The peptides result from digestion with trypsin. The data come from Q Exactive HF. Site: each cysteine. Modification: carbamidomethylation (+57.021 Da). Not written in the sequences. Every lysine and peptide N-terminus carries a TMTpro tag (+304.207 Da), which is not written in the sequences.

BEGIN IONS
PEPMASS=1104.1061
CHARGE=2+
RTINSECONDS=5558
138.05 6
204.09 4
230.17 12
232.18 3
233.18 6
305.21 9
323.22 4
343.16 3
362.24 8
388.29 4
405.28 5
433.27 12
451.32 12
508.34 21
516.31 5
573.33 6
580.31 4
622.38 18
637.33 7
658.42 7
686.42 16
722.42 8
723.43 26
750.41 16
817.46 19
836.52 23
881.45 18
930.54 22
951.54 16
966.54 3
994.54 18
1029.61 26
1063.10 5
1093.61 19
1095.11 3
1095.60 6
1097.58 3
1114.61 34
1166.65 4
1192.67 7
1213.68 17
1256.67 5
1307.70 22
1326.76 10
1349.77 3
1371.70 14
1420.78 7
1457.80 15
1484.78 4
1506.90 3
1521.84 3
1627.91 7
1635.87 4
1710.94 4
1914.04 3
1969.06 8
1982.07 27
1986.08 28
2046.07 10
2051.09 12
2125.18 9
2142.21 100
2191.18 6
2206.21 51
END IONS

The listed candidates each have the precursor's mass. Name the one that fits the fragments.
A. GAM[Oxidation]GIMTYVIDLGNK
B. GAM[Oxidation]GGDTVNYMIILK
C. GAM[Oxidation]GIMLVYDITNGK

Best fit: C
The b and y ion matches total 11 for A, 6 for B and 22 for C.

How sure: very high, 99%
Matched peaks:
ion	m/z
cleaved tag	305.21
b1	362.24
a2	405.28
b2	433.27
y1	451.32
y2	508.34
b3-CH4SO	516.31
b4-CH4SO	573.33
b3	580.31
y3	622.38
b4	637.33
b5-CH4SO	686.42
a5	722.42
y4	723.43
b5	750.41
b6-CH4SO	817.46
y5	836.52
b6	881.45
b7-CH4SO	930.54
y6	951.54
a7	966.54
b7	994.54
b8-CH4SO	1029.61
b8	1093.61
p-H2O 2+	1095.11
p-NH3 2+	1095.60
y7-NH3	1097.58
y7	1114.61
b9-CH4SO	1192.67
y8	1213.68
b9	1256.67
b10-CH4SO	1307.70
y9	1326.76
b10	1371.70
b11-CH4SO	1420.78
y10	1457.80
b11	1484.78
b12-CH4SO	1521.84
y12	1627.91
b13-CH4SO	1635.87
y13-CH4SO	1710.94